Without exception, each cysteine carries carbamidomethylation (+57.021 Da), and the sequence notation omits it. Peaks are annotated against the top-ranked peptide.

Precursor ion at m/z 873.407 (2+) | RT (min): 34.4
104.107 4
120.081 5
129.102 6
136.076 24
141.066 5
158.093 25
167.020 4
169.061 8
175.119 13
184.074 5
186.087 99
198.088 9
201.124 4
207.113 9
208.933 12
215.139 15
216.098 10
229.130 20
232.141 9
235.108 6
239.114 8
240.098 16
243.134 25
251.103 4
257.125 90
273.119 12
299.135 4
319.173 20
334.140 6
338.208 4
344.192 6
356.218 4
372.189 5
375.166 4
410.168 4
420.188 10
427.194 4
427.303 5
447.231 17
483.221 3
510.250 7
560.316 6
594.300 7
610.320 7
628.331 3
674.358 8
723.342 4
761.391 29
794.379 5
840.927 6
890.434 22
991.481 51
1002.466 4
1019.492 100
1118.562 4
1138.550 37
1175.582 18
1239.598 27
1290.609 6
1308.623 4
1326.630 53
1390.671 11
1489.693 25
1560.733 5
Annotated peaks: 120.08 -> imm(F), 136.08 -> imm(Y), 158.09 -> a2, 169.06 -> b2-NH3, 175.12 -> y1, 186.09 -> b2, 198.09 -> internal QS-H2O, 207.11 -> internal AY-CO, 216.10 -> internal QS, 229.13 -> a3, 232.14 -> y2, 235.11 -> internal AY, 239.11 -> b3-H2O, 240.10 -> b3-NH3, 251.10 -> internal YS, 257.13 -> b3, 273.12 -> internal QSG, 319.17 -> y3, 420.19 -> b4, 447.23 -> y4, 560.32 -> y5, 674.36 -> y6, 761.39 -> y7, 890.43 -> y8, 991.48 -> y9, 1138.55 -> y10, 1239.60 -> y11, 1308.62 -> y12-H2O, 1326.63 -> y12, 1489.69 -> y13, 1560.73 -> y14
Call: NAAYSTFTESNIQSGR
Confidence in the match: very strong
Lower-ranked matches: none found
PTMs: none
Formula: C73H112N22O28
Intensity explained: 69%
Backbone bonds with an ion: 14 of 15
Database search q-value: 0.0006
Measured neutral mass: 1744.799 Da
Stretches of unproven order: N1-A2

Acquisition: This one is from Macrostomum lignano. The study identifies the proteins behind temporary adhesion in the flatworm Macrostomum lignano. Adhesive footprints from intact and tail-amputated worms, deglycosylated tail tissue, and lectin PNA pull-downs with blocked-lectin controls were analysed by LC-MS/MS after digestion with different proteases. The sample: strain: DV1. Digestion enzyme: trypsin. The fragmentation method was HCD, and the measurements were made on Q Exactive.